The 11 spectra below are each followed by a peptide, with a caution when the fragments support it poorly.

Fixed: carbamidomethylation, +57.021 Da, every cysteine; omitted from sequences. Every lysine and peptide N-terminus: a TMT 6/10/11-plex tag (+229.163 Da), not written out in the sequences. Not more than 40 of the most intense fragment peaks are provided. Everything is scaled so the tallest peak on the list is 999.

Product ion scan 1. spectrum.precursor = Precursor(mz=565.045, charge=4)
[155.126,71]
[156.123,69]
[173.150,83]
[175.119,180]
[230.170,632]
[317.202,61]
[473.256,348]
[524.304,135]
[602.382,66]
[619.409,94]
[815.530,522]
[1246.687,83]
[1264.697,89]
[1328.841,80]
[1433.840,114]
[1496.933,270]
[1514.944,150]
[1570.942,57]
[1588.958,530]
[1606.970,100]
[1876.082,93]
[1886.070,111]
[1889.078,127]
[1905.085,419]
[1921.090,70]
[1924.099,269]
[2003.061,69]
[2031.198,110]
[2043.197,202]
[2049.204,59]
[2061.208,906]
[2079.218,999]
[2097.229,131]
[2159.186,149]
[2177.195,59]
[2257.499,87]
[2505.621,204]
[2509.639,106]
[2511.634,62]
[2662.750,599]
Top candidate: SSS[Phospho]PYSKS[Phospho]PVSKR (confidence 75%); or SS[Phospho]SPYSKS[Phospho]PVSKR (confidence 10%); or SSS[Phospho]PYS[Phospho]KSPVSKR (confidence 5%)
Fragment assignments under the best match:
230.17  cleaved tag
1588.96  y10-H3PO4
815.53  y5
473.26  b3-H3PO4
175.12  y1
619.41  y3
1328.84  y8-H3PO4
602.38  y3-NH3
317.20  b1

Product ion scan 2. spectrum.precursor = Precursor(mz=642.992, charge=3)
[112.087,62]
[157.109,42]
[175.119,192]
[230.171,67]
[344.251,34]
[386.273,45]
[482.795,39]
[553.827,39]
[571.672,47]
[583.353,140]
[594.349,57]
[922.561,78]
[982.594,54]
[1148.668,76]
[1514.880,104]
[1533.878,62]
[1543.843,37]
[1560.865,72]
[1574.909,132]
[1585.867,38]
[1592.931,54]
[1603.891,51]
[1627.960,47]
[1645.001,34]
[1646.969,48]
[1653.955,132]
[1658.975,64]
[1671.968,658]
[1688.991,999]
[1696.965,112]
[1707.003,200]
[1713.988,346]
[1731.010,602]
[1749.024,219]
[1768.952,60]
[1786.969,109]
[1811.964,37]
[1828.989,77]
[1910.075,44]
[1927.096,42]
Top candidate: RQS[Phospho]PS[Phospho]PSTRPIRR (confidence 70%); or RQS[Phospho]PSPS[Phospho]TRPIRR (confidence 10%); or RQS[Phospho]PSPST[Phospho]RPIRR (confidence 5%)
Fragment assignments under the best match:
175.12  y1
583.35  b3-H3PO4
1148.67  y10-H3PO4
230.17  cleaved tag
112.09  imm. R-NH3
982.59  y8
386.27  b1
157.11  y1-H2O
482.80  y8-H2O++

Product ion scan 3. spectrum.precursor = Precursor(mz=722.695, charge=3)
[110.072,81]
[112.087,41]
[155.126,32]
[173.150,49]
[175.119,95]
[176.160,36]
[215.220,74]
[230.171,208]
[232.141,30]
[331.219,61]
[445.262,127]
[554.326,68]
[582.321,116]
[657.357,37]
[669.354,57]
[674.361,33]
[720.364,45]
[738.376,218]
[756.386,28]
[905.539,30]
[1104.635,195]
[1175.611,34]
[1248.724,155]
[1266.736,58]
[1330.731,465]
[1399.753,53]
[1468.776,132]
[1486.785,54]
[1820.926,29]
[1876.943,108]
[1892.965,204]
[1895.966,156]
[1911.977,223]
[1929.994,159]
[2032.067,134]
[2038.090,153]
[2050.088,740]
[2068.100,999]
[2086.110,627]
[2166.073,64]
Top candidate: TNHSS[Phospho]PEAQSKQTGR (confidence 99%)
Elemental formula: C80[13C]8H147N26[15N]2O33P
Stretches of unproven order: P6-E7, A8-Q9, S10-T13
Fragment assignments:
1330.73  y10
738.38  b5-H3PO4
230.17  cleaved tag
1104.64  y8
445.26  b2
582.32  b3
175.12  y1
110.07  imm. H
554.33  a3
2166.07  precursor
331.22  b1
669.35  b4
1486.79  y12-H3PO4
1399.75  y11-H3PO4
112.09  imm. R-NH3
657.36  y10-NH3++
905.54  y6
232.14  y2

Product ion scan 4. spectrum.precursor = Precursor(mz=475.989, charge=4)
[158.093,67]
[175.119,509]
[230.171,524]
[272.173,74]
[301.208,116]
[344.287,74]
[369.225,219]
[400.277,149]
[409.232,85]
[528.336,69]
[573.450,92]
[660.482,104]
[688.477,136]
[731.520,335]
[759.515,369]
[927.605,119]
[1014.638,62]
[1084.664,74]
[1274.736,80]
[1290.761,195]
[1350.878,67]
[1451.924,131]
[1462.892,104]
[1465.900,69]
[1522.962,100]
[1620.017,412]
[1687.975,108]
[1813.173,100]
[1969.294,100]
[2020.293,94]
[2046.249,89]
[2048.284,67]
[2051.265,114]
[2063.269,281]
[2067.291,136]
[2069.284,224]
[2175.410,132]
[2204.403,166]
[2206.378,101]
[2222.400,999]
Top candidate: AVQEKSS[Phospho]S[Phospho]PPPR (confidence 50%); or AVQEKS[Phospho]SS[Phospho]PPPR (confidence 40%); or AVQEKS[Phospho]S[Phospho]SPPPR (confidence 5%)
Fragment assignments under the best match:
230.17  cleaved tag
175.12  y1
369.23  y3
400.28  b2
301.21  b1
272.17  y2
528.34  b3
158.09  y1-NH3
1014.64  b5

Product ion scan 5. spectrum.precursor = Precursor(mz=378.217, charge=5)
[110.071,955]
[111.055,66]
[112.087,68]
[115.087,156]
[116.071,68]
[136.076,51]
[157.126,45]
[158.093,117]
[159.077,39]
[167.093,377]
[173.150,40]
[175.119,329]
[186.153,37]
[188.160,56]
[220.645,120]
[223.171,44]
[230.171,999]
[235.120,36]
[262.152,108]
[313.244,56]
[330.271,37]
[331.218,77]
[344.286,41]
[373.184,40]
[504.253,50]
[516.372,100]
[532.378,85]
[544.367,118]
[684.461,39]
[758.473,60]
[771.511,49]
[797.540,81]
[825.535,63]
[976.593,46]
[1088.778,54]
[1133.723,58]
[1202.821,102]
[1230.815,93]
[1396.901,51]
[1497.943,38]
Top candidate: THKHS[Phospho]PEKR (confidence 99%)
Elemental formula: C71[13C]12H139N21[15N]3O23P
Stretches of unproven order: H2-K3, H4-S5, P6-E7
Fragment assignments:
230.17  cleaved tag
110.07  imm. H
175.12  y1
158.09  y1-NH3
532.38  y2
797.54  a3
331.22  b1
112.09  imm. R-NH3
825.54  b3
758.47  y4

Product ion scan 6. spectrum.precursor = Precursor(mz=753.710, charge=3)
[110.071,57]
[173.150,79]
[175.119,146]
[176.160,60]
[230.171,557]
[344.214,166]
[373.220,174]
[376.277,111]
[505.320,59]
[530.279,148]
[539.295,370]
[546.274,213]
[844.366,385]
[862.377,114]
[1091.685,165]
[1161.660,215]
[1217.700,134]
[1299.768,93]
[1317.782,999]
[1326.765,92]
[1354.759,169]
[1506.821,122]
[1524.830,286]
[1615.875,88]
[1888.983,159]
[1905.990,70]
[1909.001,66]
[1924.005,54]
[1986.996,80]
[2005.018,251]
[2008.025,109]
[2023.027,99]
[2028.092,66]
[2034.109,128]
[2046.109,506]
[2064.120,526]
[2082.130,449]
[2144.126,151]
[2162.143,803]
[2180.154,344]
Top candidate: NSDGGS[Phospho]DPETQKEK (confidence 90%)
Elemental formula: C82[13C]12H155N21[15N]3O37P
Stretches of unproven order: S2-D3, G4-D7, P8-E9, T10-K12
Fragment assignments:
1317.78  y7
230.17  cleaved tag
844.37  b7-H3PO4
546.27  b3
344.21  b1
1091.69  y5
376.28  y1
1299.77  y7-H2O
1615.88  y11-H3PO4
505.32  y2

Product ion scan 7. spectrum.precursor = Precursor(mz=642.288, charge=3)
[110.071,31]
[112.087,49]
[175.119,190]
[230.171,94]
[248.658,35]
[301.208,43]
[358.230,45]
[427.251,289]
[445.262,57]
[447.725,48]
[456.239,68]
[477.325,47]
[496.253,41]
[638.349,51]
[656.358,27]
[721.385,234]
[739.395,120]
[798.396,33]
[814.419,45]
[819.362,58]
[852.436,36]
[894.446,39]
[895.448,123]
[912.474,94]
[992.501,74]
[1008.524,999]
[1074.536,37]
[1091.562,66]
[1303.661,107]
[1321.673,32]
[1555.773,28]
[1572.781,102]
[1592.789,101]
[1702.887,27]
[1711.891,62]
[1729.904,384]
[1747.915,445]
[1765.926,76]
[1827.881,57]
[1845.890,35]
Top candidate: AGS[Phospho]PNT[Phospho]PPPREQER (confidence 99%)
Elemental formula: C71[13C]4H124N23[15N]O31P2
Stretches of unproven order: S3-T6, P9-E13
Fragment assignments:
1008.52  y8
427.25  b3-H3PO4
175.12  y1
230.17  cleaved tag
456.24  y7++
1091.56  y9-H3PO4
819.36  b6-H3PO4
638.35  b5-H3PO4
112.09  imm. R-NH3
447.73  y7-NH3++
358.23  b2
814.42  y6
301.21  b1
496.25  y8-NH3++
894.45  y7-NH3

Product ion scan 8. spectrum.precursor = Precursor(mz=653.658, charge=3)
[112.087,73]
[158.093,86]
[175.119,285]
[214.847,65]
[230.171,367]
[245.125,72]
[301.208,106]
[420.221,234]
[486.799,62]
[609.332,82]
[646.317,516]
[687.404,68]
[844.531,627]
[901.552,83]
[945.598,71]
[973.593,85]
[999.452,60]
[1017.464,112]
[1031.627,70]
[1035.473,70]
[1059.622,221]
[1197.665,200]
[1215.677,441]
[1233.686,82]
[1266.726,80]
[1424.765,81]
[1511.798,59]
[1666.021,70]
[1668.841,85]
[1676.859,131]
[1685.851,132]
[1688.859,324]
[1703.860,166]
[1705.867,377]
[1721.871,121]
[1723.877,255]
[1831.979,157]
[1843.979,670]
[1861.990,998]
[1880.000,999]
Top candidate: AAKDGASSS[Phospho]PESASR (confidence 80%); or AAKDGASS[Phospho]SPESASR (confidence 15%)
Fragment assignments under the best match:
844.53  b4
646.32  y6
1215.68  b9-H3PO4
230.17  cleaved tag
175.12  y1
420.22  y4
1059.62  b7
1017.46  y11-H3PO4
301.21  b1
158.09  y1-NH3
901.55  b5
112.09  imm. R-NH3
245.13  y2-NH3
1031.63  a7
486.80  b6++

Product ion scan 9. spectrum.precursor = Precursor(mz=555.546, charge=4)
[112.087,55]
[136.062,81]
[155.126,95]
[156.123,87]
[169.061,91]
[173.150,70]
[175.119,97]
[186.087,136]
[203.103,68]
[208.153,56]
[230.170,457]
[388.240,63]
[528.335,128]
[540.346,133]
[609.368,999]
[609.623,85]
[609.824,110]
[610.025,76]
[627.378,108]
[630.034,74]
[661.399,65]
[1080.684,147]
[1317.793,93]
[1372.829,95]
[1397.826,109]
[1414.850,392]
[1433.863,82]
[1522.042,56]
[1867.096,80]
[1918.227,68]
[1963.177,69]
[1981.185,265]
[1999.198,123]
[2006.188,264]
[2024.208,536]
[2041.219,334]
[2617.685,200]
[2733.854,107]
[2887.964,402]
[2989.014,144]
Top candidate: RGPS[Phospho]PPAS[Phospho]PTRKPPR (confidence 90%)
Elemental formula: C85[13C]8H159N27[15N]2O29P2
Stretches of unproven order: R1-P3, S4-S8, P9-P14
Fragment assignments:
609.37  b4-H3PO4
230.17  cleaved tag
1414.85  y11-H3PO4
1080.68  y7
540.35  b3
175.12  y1
1317.79  y10-H3PO4
112.09  imm. R-NH3

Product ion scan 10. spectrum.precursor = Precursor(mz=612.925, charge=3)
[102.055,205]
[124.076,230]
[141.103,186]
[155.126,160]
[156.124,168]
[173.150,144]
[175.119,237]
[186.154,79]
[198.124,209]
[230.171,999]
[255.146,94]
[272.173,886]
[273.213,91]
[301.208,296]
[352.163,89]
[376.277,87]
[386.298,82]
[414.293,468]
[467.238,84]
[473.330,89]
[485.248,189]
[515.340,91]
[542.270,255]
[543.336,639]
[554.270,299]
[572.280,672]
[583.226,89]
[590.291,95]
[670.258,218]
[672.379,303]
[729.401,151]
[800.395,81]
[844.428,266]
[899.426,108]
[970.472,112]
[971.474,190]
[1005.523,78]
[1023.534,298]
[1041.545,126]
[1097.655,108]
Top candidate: ALEEGDGS[Phospho]VSGSS[Phospho]PR (confidence 90%); or ALEEGDGS[Phospho]VSGS[Phospho]SPR (confidence 5%)
Elemental formula: C65[13C]4H116N19[15N]O34P2
Stretches of unproven order: G7-V9, G11-S13
Fragment assignments under the best match:
230.17  cleaved tag
272.17  y2
572.28  y6-H3PO4
543.34  b3
414.29  b2
672.38  b4
301.21  b1
844.43  b6
175.12  y1
670.26  y6
102.06  imm. E
485.25  y5-H3PO4
729.40  b5
970.47  b8-H3PO4
255.15  y2-NH3
515.34  a3
273.21  a1
583.23  y5
386.30  a2

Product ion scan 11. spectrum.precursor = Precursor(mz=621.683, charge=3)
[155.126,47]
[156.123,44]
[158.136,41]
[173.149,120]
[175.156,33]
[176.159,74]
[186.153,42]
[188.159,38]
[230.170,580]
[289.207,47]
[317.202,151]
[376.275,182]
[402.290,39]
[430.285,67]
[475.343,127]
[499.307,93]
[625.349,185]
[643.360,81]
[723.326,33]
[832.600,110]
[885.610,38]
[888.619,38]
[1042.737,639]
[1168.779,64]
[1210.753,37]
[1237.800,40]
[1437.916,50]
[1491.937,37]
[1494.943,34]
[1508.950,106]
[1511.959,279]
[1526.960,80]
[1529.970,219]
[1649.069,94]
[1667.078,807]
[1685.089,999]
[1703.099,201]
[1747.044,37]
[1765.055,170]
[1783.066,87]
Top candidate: SLS[Phospho]GS[Phospho]PLKVK (confidence 99%)
Elemental formula: C69[13C]12H144N15[15N]3O26P2
Stretches of unproven order: S3-S5, P6-L7
Fragment assignments:
1042.74  y5
230.17  cleaved tag
376.28  y1
317.20  b1
475.34  y2
832.60  y3
499.31  b3-H3PO4
430.29  b2
1168.78  y7-H3PO4
289.21  a1
402.29  a2
723.33  b5-H3PO4

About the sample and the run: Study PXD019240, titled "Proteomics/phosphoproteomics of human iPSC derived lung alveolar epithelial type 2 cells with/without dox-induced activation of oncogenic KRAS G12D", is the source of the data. This one is from Homo sapiens. Digested with trypsin. The peptides were measured on Q Exactive HF-X. The software merged each recognised isotope cluster into one peak at charge 1.